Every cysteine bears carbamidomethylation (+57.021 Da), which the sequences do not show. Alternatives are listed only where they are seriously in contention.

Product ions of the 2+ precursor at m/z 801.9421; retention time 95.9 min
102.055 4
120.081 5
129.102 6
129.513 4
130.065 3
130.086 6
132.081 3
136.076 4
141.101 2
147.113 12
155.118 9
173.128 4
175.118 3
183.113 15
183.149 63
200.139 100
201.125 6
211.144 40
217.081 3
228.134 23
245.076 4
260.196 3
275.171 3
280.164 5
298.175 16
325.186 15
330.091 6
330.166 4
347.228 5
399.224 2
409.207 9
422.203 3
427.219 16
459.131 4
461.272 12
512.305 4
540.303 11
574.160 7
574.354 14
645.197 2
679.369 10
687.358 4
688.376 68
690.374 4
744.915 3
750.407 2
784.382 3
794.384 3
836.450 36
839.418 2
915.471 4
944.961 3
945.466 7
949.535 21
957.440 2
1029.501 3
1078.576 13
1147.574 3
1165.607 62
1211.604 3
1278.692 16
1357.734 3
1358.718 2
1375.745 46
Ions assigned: 147.113 = y1; 260.196 = y2; 347.228 = y3; 461.272 = y4; 574.354 = y5; 836.450 = y7; 949.535 = y8; 1078.576 = y9; 1165.607 = y10; 1278.692 = y11; 1375.745 = y12; 688.376 = y12^2; 744.915 = y13^2; 228.134 = b2; 325.186 = b3; 129.102 = y1-H2O; 130.086 = y1-NH3; 1357.734 = y12-H2O; 1358.718 = y12-NH3; 679.369 = y12-H2O^2; 750.407 = b7-NH3; 200.139 = a2; 183.149 = internal-LP-CO; 211.144 = internal-LP; 217.081 = internal-SE; 280.164 = internal-PLS-H2O; 298.175 = internal-PLS; 330.166 = internal-LSE; 427.219 = internal-PLSE; 540.303 = internal-PLSEL; 102.055 = imm. E; 120.081 = imm. F
Peptide candidates: {"NLPLSELFDINSIK": "99%"}
Mods: none
Matched intensity: 82%
Cleavages seen: 12 of 13
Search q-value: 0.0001
Measured neutral mass: 1601.870 Da
Stretches of unproven order: F8-D9

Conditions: The sample originates from Marchantia polymorpha. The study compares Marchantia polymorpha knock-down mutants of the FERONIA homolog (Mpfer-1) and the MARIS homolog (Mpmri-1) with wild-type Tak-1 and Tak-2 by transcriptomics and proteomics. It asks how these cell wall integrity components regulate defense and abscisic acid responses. Recorded for this sample: run type: fraction series; material: thallus with rhizoids; pooled conditions: Tak-1, Tak-2, Mpfer-1, Mpmri-1; extract: strong cation exchange fractionation; fraction: SCX fraction 7. Proteolysis: trypsin. Mass spectrometer Q Exactive Plus, fragmentation HCD.